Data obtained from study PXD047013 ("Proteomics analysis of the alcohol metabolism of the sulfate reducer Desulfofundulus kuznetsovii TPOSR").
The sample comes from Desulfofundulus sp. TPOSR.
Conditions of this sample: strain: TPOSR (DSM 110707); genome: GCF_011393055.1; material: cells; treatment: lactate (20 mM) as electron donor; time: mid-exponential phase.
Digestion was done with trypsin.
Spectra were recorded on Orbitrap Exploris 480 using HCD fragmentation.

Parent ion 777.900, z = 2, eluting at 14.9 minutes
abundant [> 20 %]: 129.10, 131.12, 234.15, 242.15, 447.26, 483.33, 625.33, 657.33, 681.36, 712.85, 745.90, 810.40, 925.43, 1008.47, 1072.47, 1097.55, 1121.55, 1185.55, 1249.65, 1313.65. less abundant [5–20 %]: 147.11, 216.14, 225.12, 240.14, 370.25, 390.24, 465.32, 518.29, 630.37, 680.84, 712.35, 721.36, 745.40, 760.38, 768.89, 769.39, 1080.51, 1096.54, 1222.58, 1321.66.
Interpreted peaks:
129.10: y1-H2O
147.11: y1
216.14: y2-H2O
225.12: b2-NH3
234.15: y2
242.15: b2
370.25: b3
390.24: y4
447.26: y5
465.32: b4-H2O
483.33: b4
518.29: y6
625.33: y12-CH4SO^2
630.37: b5
657.33: y12^2
681.36: y7
712.35: y13-H2O^2
712.85: y13-NH3^2
721.36: y13^2
745.40: b6
745.90: precursor-CH4SO^2
768.89: precursor-H2O^2
769.39: precursor-NH3^2
810.40: y8
925.43: y9
1008.47: y10-CH4SO
1072.47: y10
1121.55: y11-CH4SO
1185.55: y11
1222.58: b11
1249.65: y12-CH4SO
1313.65: y12
1321.66: b12
Best candidate: LQKIM[Oxidation]DEYAGGVSK (confidence 99%)
Formula: C67H111N17O23S
Theoretical neutral mass: 1553.7759 Da
Bond coverage: 13 of 13
Observed mass: 1553.785 Da